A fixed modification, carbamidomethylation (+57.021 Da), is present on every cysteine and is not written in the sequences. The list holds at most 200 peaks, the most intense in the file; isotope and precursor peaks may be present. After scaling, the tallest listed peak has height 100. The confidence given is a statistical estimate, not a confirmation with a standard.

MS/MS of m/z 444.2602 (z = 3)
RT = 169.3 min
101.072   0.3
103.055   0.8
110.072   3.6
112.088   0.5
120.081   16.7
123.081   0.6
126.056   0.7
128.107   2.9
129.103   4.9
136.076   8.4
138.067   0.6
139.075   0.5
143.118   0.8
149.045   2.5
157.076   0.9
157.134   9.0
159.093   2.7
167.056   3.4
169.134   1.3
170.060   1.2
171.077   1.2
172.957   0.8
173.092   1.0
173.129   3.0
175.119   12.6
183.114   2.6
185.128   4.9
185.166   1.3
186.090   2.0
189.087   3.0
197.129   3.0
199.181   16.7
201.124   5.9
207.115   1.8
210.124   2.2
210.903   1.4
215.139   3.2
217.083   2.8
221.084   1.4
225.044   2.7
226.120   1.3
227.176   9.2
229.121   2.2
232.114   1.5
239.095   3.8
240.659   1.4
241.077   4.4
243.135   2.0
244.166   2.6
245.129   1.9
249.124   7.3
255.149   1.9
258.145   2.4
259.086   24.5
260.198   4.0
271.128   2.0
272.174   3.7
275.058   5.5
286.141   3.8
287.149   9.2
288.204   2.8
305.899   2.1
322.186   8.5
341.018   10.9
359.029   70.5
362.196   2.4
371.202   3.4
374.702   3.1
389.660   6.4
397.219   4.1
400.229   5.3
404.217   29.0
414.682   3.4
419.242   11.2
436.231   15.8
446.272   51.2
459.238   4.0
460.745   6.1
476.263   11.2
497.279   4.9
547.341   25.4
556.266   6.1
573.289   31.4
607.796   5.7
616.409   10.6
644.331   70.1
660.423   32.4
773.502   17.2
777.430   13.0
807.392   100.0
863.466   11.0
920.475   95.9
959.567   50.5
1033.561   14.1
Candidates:
1) ALILLYAHFNR (firm)
Chemical formula: C64H99N17O14; Error: +2.3 ppm; Matched intensity: 44%; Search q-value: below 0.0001; Source protein: Putative activating signal cointegrator 1 complex subunit 3 family 1 ASCC3L1 (BN1205_063760, A0A125YK31); Location: 1956-1966; Species: Toxoplasma gondii; Precursor neutral mass: 1329.759 Da; Residues whose order the peaks leave open: A1-L2, F9-N10
What each peak is:
imm(H): 110.072
imm(R-NH3): 112.088
imm(F): 120.081
imm(Y): 136.076
a2: 157.134
y1: 175.119
b2: 185.128
internal LI-CO: 199.181
internal LI: 227.176
y4++: 287.149
y3: 436.231
y7++: 460.745
y4-NH3: 556.266
y4: 573.289
y5: 644.331
y6: 807.392
y7: 920.475
y8: 1033.561

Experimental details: The study's record names Homo sapiens and Toxoplasma gondii RH. Sample details: strain: RH AP2XII-1 mAID / AP2XI-2 mAID; material: infected human foreskin fibroblast cells; genotype: AP2XII-1 and AP2XI-2 conditional double knockdown (auxin-inducible degron); treatment: indole-3-acetic acid (AP2 depletion); time: 48 h; medium: DMEM with 10% fetal bovine serum. The protease here was trypsin. Instrument: Q Exactive HF.